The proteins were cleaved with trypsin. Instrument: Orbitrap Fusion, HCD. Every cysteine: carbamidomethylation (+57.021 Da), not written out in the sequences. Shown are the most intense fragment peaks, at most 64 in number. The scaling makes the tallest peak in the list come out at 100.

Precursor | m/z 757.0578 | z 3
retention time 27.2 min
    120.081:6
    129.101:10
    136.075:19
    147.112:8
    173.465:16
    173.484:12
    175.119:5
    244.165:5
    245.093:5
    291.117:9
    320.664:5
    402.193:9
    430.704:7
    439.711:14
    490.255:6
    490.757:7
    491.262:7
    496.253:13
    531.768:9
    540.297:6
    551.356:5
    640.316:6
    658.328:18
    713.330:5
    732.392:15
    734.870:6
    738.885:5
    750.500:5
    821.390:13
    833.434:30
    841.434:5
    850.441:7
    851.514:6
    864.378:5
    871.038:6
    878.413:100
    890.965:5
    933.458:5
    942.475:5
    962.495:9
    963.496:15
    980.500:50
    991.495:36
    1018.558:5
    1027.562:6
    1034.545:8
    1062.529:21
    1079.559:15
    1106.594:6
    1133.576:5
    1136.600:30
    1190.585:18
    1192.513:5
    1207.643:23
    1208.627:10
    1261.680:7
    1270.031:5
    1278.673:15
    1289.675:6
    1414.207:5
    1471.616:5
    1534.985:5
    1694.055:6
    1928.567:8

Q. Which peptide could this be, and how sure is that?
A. RANNTTYGLAAGVFTK[+114.0429]DLDK (98%)

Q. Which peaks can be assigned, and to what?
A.
120.081: F immonium
129.101: y1-18
136.075: Y immonium
147.112: y1
320.664: b6-18^2
402.193: b7-18^2
430.704: b8-18^2
439.711: b8^2
490.255: y4
490.757: y7^2
491.262: internal-FTK[+114.0429]
496.253: b9^2
531.768: b10^2
540.297: y8^2
640.316: b6-18
658.328: b6
732.392: y5
821.390: b7
833.434: y6
878.413: b8
962.495: y7-18
963.496: y7-17
980.500: y7
991.495: b9
1034.545: a10
1062.529: b10
1079.559: y8
1133.576: b11
1136.600: y9
1190.585: b12
1207.643: y10
1278.673: y11
1289.675: b13

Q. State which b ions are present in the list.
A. b6, b7, b8, b9, b10, b11, b12 and b13.

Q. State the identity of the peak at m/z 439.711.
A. The ion observed at m/z 439.711 is b8^2. It represents the first 8 residues (RANNTTYG), charge 2+.